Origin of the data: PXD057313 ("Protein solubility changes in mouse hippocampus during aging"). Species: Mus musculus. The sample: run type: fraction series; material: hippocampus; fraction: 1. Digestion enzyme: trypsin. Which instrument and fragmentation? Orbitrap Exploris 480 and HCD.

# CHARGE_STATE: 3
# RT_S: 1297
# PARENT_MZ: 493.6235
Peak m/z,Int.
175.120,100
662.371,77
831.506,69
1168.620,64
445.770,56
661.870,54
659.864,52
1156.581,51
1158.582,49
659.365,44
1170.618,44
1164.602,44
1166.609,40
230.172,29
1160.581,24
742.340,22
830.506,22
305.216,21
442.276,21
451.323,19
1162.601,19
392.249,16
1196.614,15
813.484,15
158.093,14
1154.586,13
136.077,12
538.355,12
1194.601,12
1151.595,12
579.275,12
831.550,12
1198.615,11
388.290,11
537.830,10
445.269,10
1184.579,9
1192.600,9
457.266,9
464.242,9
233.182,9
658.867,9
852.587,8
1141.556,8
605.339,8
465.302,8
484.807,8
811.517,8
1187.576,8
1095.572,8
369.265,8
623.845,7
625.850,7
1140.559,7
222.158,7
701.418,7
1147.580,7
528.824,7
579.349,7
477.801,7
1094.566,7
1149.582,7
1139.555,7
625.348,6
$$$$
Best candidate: (+304.21)-K(+304.21)YSSTER
Probability: 95%
Modifications: a TMTpro tag on the N-terminus and a TMTpro tag on K1
Calculated mass: 1477.8386 Da
Precursor error: +6.8 ppm
Residues whose order the peaks leave open: T5-E6
Fragment matches: 136.077 [imm Y], 158.093 [y1-NH3], 175.120 [y1], 305.216 [whole tag], 369.265 [b1++], 528.824 [b4-H2O++], 537.830 [b4++], 579.275 [y5], 579.349 [b5-H2O++], 742.340 [y6]